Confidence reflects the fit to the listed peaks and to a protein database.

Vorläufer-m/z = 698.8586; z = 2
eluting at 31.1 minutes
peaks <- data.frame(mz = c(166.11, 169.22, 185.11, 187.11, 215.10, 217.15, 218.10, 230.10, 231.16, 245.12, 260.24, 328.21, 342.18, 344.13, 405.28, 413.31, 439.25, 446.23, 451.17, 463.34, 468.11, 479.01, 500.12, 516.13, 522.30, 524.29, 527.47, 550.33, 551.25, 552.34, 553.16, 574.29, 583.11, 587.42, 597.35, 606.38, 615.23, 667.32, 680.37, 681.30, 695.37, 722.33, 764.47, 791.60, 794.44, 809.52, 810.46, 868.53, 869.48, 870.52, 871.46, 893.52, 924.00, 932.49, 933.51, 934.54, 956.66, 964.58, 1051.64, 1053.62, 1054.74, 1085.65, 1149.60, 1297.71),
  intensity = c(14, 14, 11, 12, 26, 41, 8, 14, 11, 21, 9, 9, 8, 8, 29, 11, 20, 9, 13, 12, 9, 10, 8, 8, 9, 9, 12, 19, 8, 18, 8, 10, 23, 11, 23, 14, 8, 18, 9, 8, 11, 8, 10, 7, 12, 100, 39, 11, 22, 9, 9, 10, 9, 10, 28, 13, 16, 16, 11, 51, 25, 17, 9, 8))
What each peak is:
260.24: y_2
597.35: y_5
809.52: y_7
405.28: y_7(2+)
956.66: y_8
479.01: y_8(2+)
1053.62: y_9
527.47: y_9(2+)
1297.71: y_11
215.10: b_2
344.13: b_3
695.37: y_6-NH3
791.60: y_7-H2O
667.32: b_6-H2O
187.11: a_2
413.31: a_4
810.46: y_7 isotope
1054.74: y_9 isotope
Peptide: VDEPFPDTHVLK (very high, 99%)
PTMs: none
Elemental formula: C64H97N15O20
Monoisotopic mass: 1395.7034 Da
Precursor mass error: -0.6 ppm
Matched intensity: 41%
Cleavages seen: 7 of 11
Residues the ladder does not order: P6-D7, T8-V10, L11-K12

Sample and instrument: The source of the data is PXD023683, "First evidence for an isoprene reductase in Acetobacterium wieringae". Sample conditions: organism: enrichment culture (Acetobacterium wieringae and Comamonas sp.); material: cells; medium: H2/bicarbonate minimal medium; treatment: isoprene; time: 10 days. Protease used: trypsin. Acquired on Orbitrap Fusion Lumos with HCD. Low-resolution MS/MS; allow 0.5 m/z on fragment masses.